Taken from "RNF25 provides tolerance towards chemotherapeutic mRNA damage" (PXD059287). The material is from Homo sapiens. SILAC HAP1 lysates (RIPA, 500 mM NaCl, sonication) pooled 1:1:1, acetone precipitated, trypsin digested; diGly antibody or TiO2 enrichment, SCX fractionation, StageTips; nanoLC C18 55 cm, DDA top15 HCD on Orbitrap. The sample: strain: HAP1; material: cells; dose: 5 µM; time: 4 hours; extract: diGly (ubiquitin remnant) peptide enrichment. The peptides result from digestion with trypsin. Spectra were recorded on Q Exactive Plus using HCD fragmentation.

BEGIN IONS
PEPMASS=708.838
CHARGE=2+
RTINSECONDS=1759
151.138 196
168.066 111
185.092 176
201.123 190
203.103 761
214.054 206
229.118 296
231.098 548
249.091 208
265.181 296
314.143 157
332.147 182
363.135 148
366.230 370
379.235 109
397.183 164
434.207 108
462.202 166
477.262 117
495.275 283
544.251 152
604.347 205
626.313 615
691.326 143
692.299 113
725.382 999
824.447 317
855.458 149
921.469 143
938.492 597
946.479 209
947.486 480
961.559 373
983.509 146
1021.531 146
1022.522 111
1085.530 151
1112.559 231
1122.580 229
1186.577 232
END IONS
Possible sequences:
1. TETM[Oxidation]NVVMETNK[Label:2H(4)] [0.99]
PTMs: oxidation on M4 and a SILAC label on K12
Theoretical neutral mass: 1415.6574 Da
Share of listed intensity explained: 65%
Bonds covered: 10 of 11
Observed mass: 1415.661 Da
Peak annotations:
ion	m/z
y6	725.382
a2	203.103
y5	626.313
y8	938.492
b2	231.098
y3	366.230
y7	824.447
y2	265.181
y4	495.275
y10	1186.577
y10-CH4SO	1122.580
internal TM[Oxidation]	249.091
y1	151.138
b3	332.147
internal TM[Oxidation]NV	462.202
y9	1085.530
internal TM[Oxidation]N	363.135
y9-CH4SO	1021.531
y8-NH3	921.469
y4-H2O	477.262
b6	692.299